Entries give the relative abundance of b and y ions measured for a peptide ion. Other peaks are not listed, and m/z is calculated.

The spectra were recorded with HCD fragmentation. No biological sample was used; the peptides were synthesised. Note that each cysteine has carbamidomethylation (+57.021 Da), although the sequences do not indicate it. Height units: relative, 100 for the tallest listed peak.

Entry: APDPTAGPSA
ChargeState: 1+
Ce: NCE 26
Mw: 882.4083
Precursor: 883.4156
peak_list:
  169.097: 8  # b2
  274.140: 12  # y3
  284.124: 9  # b3
  331.161: 15  # y4
  381.177: 3  # b4
  402.198: 12  # y5
  482.225: 37  # b5
  503.246: 4  # y6
  553.262: 83  # b6
  600.299: 100  # y7
  610.283: 70  # b7
  707.336: 4  # b8
  715.326: 13  # y8
  794.368: 26  # b9
  812.378: 19  # y9

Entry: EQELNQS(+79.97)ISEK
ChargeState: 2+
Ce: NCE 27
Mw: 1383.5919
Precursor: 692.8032
peak_list:
  147.113: 32  # y1
  258.108: 48  # b2
  276.155: 10  # y2
  363.187: 94  # y3
  387.151: 34  # b3
  476.271: 23  # y4
  499.731: 11  # y8++
  628.282: 14  # y10++
  885.371: 100  # y7
  998.455: 37  # y8
  1127.498: 41  # y9

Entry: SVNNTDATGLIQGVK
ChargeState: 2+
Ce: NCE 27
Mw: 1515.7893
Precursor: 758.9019
peak_list:
  147.113: 21  # y1
  187.108: 42  # b2
  246.181: 4  # y2
  301.151: 28  # b3
  303.203: 37  # y3
  415.194: 14  # b4
  431.261: 39  # y4
  516.241: 28  # b5
  544.345: 34  # y5
  608.830: 2  # y12++
  631.268: 7  # b6
  665.852: 20  # y13++
  702.305: 3  # b7
  714.451: 76  # y7
  803.353: 3  # b8
  815.499: 75  # y8
  886.536: 57  # y9
  973.458: 3  # b10
  1001.563: 100  # y10
  1086.543: 2  # b11
  1102.610: 56  # y11
  1214.601: 1  # b12
  1216.653: 29  # y12
  1330.696: 23  # y13

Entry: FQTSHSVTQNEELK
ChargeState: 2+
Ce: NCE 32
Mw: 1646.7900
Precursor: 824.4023
peak_list:
  147.113: 46  # y1
  260.197: 64  # y2
  276.134: 84  # b2
  377.182: 16  # b3
  389.239: 19  # y3
  508.743: 7  # b9++
  518.282: 11  # y4
  565.765: 13  # b10++
  592.799: 43  # y10++
  601.273: 22  # b5
  630.286: 15  # b11++
  632.325: 22  # y5
  636.315: 19  # y11++
  686.839: 42  # y12++
  688.305: 24  # b6
  694.807: 7  # b12++
  750.868: 8  # y13++
  760.384: 15  # y6
  787.373: 19  # b7
  861.431: 64  # y7
  888.421: 14  # b8
  960.500: 33  # y8
  1016.480: 20  # b9
  1047.532: 100  # y9
  1130.522: 12  # b10
  1184.591: 42  # y10
  1259.565: 15  # b11
  1271.623: 33  # y11
  1372.670: 45  # y12
  1388.608: 41  # b12
  1501.692: 11  # b13

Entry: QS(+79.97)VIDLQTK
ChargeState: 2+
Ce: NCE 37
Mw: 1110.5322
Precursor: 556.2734
peak_list:
  147.113: 29  # y1
  248.160: 56  # y2
  296.064: 5  # b2
  376.219: 19  # y3
  395.133: 1  # b3
  489.303: 43  # y4
  604.330: 100  # y5
  623.244: 2  # b5
  717.414: 51  # y6
  816.483: 8  # y7

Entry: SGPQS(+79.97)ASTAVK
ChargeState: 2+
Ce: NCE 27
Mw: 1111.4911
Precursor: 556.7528
peak_list:
  145.061: 4  # b2
  147.113: 16  # y1
  242.114: 4  # b3
  246.181: 8  # y2
  317.218: 4  # y3
  370.172: 6  # b4
  418.266: 4  # y4
  484.726: 100  # y9++
  505.298: 11  # y5
  513.237: 14  # y10++
  576.335: 10  # y6
  743.333: 15  # y7
  871.392: 3  # y8
  966.393: 2  # b10
  968.445: 3  # y9

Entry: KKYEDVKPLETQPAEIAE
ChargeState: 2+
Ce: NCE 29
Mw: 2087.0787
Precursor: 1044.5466
peak_list:
  148.060: 3  # y1
  219.098: 9  # y2
  257.197: 13  # b2
  332.182: 4  # y3
  420.261: 7  # b3
  461.224: 3  # y4
  549.303: 9  # b4
  629.314: 57  # y6
  664.330: 29  # b5
  666.364: 3  # b11++
  712.885: 2  # y13++
  730.393: 21  # b12++
  757.373: 4  # y7
  763.398: 45  # b6
  778.920: 6  # b13++
  814.438: 24  # b14++
  858.420: 2  # y8
  878.959: 100  # b15++
  891.493: 48  # b7
  935.501: 70  # b16++
  971.020: 46  # b17++
  980.499: 5  # y17++
  988.546: 2  # b8
  1101.630: 6  # b9
  1197.600: 13  # y11
  1230.673: 9  # b10
  1325.695: 5  # y12
  1331.721: 5  # b11
  1424.763: 3  # y13
  1459.779: 10  # b12

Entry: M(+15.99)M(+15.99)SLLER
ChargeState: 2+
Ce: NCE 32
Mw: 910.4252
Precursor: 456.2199
peak_list:
  175.119: 25  # y1
  295.078: 15  # b2
  304.162: 27  # y2
  382.110: 3  # b3
  382.702: 11  # y6++
  417.246: 48  # y3
  495.194: 1  # b4
  530.330: 45  # y4
  617.362: 100  # y5
  764.397: 10  # y6

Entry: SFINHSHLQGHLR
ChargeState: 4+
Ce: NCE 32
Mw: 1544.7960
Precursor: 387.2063
peak_list:
  175.119: 36  # y1
  213.135: 5  # y3++
  235.108: 18  # b2
  241.645: 5  # y4++
  288.203: 23  # y2
  362.197: 21  # y9+++
  400.211: 21  # y10+++
  425.262: 18  # y3
  430.746: 23  # y7++
  437.906: 10  # y11+++
  474.262: 33  # y8++
  482.283: 85  # y4
  542.792: 28  # y9++
  561.278: 10  # b10++
  599.813: 28  # y10++
  610.342: 100  # y5
  723.426: 56  # y6
  860.485: 41  # y7
  947.517: 41  # y8

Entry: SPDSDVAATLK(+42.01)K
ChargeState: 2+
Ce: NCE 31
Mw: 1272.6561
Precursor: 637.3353
peak_list:
  147.113: 14  # y1
  185.092: 37  # b2
  300.119: 48  # b3
  317.218: 51  # y2
  387.151: 14  # b4
  430.302: 20  # y3
  502.178: 41  # b5
  531.350: 32  # y4
  593.819: 62  # y11++
  601.246: 17  # b6
  602.387: 48  # y5
  672.284: 7  # b7
  673.424: 100  # y6
  743.321: 6  # b8
  772.493: 43  # y7
  844.368: 4  # b9
  887.520: 35  # y8
  957.452: 3  # b10
  974.552: 47  # y9
  1089.579: 58  # y10
  1127.558: 1  # b11
  1186.631: 2  # y11